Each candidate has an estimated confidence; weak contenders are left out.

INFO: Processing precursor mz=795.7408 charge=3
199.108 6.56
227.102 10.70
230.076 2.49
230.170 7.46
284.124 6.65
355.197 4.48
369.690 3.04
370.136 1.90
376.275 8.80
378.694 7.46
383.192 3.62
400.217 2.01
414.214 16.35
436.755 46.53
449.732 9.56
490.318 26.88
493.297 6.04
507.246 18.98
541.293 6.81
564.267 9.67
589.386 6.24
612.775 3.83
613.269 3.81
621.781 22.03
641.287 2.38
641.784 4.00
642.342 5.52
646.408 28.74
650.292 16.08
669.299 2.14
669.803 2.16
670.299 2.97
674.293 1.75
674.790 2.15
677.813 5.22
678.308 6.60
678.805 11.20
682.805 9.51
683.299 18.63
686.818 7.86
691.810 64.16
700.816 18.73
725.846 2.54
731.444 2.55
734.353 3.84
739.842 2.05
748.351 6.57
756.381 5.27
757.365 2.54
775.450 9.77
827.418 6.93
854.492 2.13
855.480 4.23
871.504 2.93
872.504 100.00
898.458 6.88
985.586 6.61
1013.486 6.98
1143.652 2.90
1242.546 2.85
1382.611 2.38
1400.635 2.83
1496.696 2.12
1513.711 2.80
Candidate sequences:
* (tmt)-SSHTNAADNDGTLPEGVNK(tmt) (confident, 99%)
Precursor mass error: +1.3 ppm; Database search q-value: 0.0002; Measured neutral mass: 2384.201 Da; Residues whose order the peaks leave open: S1-H3
Peaks accounted for: y6 = 872.504; b12-H2O++ = 691.810; y6++ = 436.755; y4 = 646.408; y2 = 490.318; b10++ = 621.781; b8++ = 507.246; b12++ = 700.816; b6++ = 414.214; b11++ = 650.292; int PE = 227.102; y5 = 775.450; b9++ = 564.267; b7++ = 449.732; y1 = 376.275; tag ion = 230.170; b5++ = 378.694; b8 = 1013.486; b6 = 827.418; b7 = 898.458; b3 = 541.293; int PEG = 284.124; y7 = 985.586; b13-H2O++ = 748.351; int PE-CO = 199.108; y3 = 589.386; y7++ = 493.297; b4 = 642.342; b5 = 756.381; y6-NH3 = 855.480; b11-NH3++ = 641.784; b10-H2O++ = 612.775; b10-NH3++ = 613.269; int PEGV = 383.192; b5-H2O++ = 369.690; y9 = 1143.652; b10 = 1242.546; b12 = 1400.635; b13 = 1513.711; int DN = 230.076; b12-H2O = 1382.611; b11-H2O++ = 641.287; y6-H2O = 854.492

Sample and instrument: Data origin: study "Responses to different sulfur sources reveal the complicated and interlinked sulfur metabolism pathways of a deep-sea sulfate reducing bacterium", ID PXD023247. organism=Oceanidesulfovibrio marinus. Sample details: run type: fraction series; strain: CS1; material: cells. Proteins were digested with trypsin. Peptides were fragmented with HCD and the spectra were recorded on Q Exactive Plus.